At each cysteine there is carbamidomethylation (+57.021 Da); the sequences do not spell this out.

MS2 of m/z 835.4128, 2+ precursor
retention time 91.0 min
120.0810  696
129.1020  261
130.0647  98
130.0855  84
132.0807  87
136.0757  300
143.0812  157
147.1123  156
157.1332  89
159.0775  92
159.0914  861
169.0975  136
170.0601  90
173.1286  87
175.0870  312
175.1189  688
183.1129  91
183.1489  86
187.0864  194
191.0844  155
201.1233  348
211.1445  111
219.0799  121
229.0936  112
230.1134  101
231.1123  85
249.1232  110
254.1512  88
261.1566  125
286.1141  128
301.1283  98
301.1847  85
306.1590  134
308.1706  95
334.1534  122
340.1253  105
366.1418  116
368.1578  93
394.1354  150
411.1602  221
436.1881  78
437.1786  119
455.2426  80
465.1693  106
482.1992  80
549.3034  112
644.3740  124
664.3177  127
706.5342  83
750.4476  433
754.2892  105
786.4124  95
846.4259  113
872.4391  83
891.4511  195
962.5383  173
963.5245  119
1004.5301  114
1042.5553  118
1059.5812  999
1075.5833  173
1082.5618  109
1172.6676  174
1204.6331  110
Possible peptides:
* SMFTQALNLDSTSVR: 99%
Mods: none
Elemental formula: C70H116N20O25S
Error: -1.8 ppm
Intensity explained: 22%
Bonds covered: 8 of 14
Organism: Homo sapiens
Order taken from the database: S1-M2, T4-Q5, N8-L9, S11-V14
Peaks accounted for:
120.0810  696 = immonium F
129.1020  261 = n/a
130.0647  98 = n/a
130.0855  84 = n/a
132.0807  87 = n/a
136.0757  300 = n/a
143.0812  157 = n/a
147.1123  156 = n/a
157.1332  89 = n/a
159.0775  92 = n/a
159.0914  861 = n/a
169.0975  136 = n/a
170.0601  90 = n/a
173.1286  87 = n/a
175.0870  312 = n/a
175.1189  688 = y1
183.1129  91 = n/a
183.1489  86 = n/a
187.0864  194 = n/a
191.0844  155 = a2
201.1233  348 = n/a
211.1445  111 = n/a
219.0799  121 = b2
229.0936  112 = n/a
230.1134  101 = n/a
231.1123  85 = n/a
249.1232  110 = n/a
254.1512  88 = n/a
261.1566  125 = n/a
286.1141  128 = n/a
301.1283  98 = n/a
301.1847  85 = n/a
306.1590  134 = n/a
308.1706  95 = n/a
334.1534  122 = n/a
340.1253  105 = n/a
366.1418  116 = b3
368.1578  93 = n/a
394.1354  150 = n/a
411.1602  221 = n/a
436.1881  78 = n/a
437.1786  119 = n/a
455.2426  80 = n/a
465.1693  106 = n/a
482.1992  80 = n/a
549.3034  112 = y5
644.3740  124 = n/a
664.3177  127 = y6
706.5342  83 = n/a
750.4476  433 = n/a
754.2892  105 = n/a
786.4124  95 = n/a
846.4259  113 = n/a
872.4391  83 = n/a
891.4511  195 = y8
962.5383  173 = n/a
963.5245  119 = n/a
1004.5301  114 = y9
1042.5553  118 = n/a
1059.5812  999 = n/a
1075.5833  173 = y10
1082.5618  109 = n/a
1172.6676  174 = n/a
1204.6331  110 = n/a

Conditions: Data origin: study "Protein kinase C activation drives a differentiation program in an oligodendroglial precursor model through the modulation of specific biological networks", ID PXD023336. Sample: Homo sapiens. Recorded for this sample: strain: MO3.13 oligodendroglial cell line; material: cells; treatment: untreated control; medium: DMEM high glucose with 10% FBS. Proteolysis: trypsin. Precursors were fragmented using HCD; instrument: Q Exactive.